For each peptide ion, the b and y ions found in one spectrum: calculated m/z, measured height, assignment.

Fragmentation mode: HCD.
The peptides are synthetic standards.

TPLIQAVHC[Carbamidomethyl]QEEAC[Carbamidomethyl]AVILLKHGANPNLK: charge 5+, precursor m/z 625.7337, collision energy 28
147.113[13.72] = y1+
199.108[11.52] = b2+
260.197[6.60] = y2+
312.192[12.54] = b3+
357.201[3.40] = y7++
425.276[7.65] = b4+
425.730[15.26] = y8++
439.938[9.89] = y12+++
471.293[12.96] = y4+
489.778[9.19] = y9++
546.320[22.40] = y10++
553.334[6.54] = b5+
573.663[3.33] = y16+++
574.798[12.19] = b10++
585.336[7.23] = y5+
602.862[54.69] = y11++
624.372[3.59] = b6+
639.319[27.59] = b11++
656.373[3.67] = y6+
659.404[100.00] = y12++
702.377[6.49] = y19+++
703.840[61.72] = b12++
708.938[38.89] = y13++
713.394[21.18] = y7+
739.359[41.38] = b13++
744.456[27.71] = y14++
759.069[2.70] = b20+++
801.407[4.96] = y21+++
819.374[9.90] = b14++
824.472[14.62] = y15++
834.430[4.63] = y22+++
850.453[29.08] = y8+
854.893[7.20] = b15++
978.548[10.91] = y9+
1091.632[4.32] = y10+

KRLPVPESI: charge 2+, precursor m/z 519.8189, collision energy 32
132.102[12.57] = y1+
219.134[32.20] = y2+
285.203[4.40] = b2+
297.708[2.74] = b5++
346.234[13.02] = b6++
348.177[2.42] = y3+
398.287[3.46] = b3+
410.756[23.66] = b7++
445.229[40.77] = y4+
454.272[20.41] = b8++
495.340[3.48] = b4+
594.409[100.00] = b5+
691.461[1.91] = b6+
820.504[43.24] = b7+
907.536[7.19] = b8+
910.536[2.80] = y8+

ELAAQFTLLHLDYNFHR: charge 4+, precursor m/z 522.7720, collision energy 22
175.119[0.55] = y1+
230.127[0.58] = y3++
243.134[8.13] = b2+
312.178[1.96] = y2+
314.171[0.92] = b3+
367.846[0.56] = y8+++
368.680[5.12] = y5++
405.540[0.45] = y9+++
443.235[7.53] = y10+++
459.246[0.90] = y3+
476.918[17.63] = y11+++
482.735[0.84] = y7++
513.267[0.93] = b5+
525.940[100.00] = y12+++
551.265[7.40] = y8++
568.627[55.96] = y13+++
573.289[0.70] = y4+
592.306[38.21] = y14+++
607.807[7.71] = y9++
615.985[41.33] = y15+++
664.349[11.66] = y10++
714.873[19.41] = y11++
736.353[0.89] = y5+
788.407[37.96] = y12++
851.379[0.94] = y6+
852.436[9.41] = y13++

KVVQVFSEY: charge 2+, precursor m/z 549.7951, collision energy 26
182.081[100.00] = y1+
228.171[2.71] = b2+
277.687[0.75] = b5++
311.124[13.48] = y2+
327.239[14.83] = b3+
351.221[3.45] = b6++
394.737[4.99] = b7++
398.156[16.36] = y3+
455.298[11.91] = b4+
459.258[1.93] = b8++
545.224[19.76] = y4+
554.366[49.98] = b5+
644.293[7.30] = y5+
701.434[45.21] = b6+
772.351[6.14] = y6+
788.466[35.72] = b7+
871.420[0.81] = y7+
917.509[95.51] = b8+

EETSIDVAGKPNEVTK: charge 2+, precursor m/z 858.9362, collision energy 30
147.113[19.19] = y1+
248.160[41.04] = y2+
259.092[32.15] = b2+
347.229[11.82] = y3+
360.140[24.98] = b3+
447.172[17.69] = b4+
635.854[8.37] = y12++
675.283[22.62] = b6+
679.370[11.15] = y13++
687.367[100.00] = y6+
729.894[27.08] = y14++
815.462[15.87] = y7+
872.484[66.50] = y8+
943.521[88.04] = y9+
1042.589[36.04] = y10+
1157.616[70.12] = y11+
1270.700[13.20] = y12+
1357.732[9.05] = y13+

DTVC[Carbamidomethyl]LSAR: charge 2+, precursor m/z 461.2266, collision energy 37
175.119[23.51] = y1+
217.082[20.58] = b2+
246.156[5.60] = y2+
303.655[2.88] = y5++
333.188[26.81] = y3+
353.189[0.27] = y6++
446.272[38.57] = y4+
476.181[0.42] = b4+
606.303[100.00] = y5+
705.371[31.47] = y6+
806.419[0.31] = y7+

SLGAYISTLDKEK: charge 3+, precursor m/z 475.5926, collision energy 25
147.113[3.85] = y1+
201.123[14.58] = b2+
258.145[3.25] = b3+
276.155[3.03] = y2+
329.182[0.95] = b4+
404.250[2.12] = y3+
410.724[0.92] = y7++
467.266[3.36] = y8++
492.245[1.84] = b5+
519.277[2.02] = y4+
548.798[7.89] = y9++
584.316[4.43] = y10++
612.827[100.00] = y11++
632.361[2.55] = y5+
669.369[4.21] = y12++
733.409[4.14] = y6+
820.441[15.14] = y7+
933.525[4.20] = y8+
1096.589[0.89] = y9+